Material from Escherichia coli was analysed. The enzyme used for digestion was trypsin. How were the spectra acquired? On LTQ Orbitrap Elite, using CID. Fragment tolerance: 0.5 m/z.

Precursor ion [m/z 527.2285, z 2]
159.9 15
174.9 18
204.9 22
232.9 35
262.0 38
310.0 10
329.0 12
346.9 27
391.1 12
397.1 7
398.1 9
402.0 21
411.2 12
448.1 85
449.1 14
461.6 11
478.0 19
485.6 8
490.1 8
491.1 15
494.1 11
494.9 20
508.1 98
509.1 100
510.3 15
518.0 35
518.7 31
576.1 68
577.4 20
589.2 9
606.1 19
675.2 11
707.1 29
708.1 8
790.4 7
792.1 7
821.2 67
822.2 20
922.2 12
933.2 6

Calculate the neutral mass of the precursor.
M = (m/z − 1.00728) × 2 = 1052.442 Da.

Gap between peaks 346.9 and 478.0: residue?
The spacing of 131.1 matches methionine (M), whose residue mass is 131.0.

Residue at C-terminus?
Arginine (R).

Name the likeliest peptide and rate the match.
1. MTNMQGESR [almost certain, 99%]

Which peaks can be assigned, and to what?
174.9: y_1, 204.9: a_2, 232.9: b_2, 262.0: y_2, 329.0: b_3-H2O, 346.9: b_3, 391.1: y_3, 411.2: y_7^2, 448.1: y_4, 449.1: y_4 isotope, 461.6: y_8^2, 478.0: b_4, 518.0: p-H2O^2, 576.1: y_5, 606.1: b_5, 707.1: y_6, 708.1: y_6 isotope, 792.1: b_7, 821.2: y_7, 822.2: y_7 isotope, 922.2: y_8

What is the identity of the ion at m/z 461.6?
m/z 461.6 is due to y_8^2, that is, the last 8 residues (TNMQGESR), charge 2+.

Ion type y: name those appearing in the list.
y1, y2, y3, y4, y5, y6, y7 and y8.

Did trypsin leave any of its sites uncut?
There are none.

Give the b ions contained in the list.
b2, b3, b4, b5 and b7.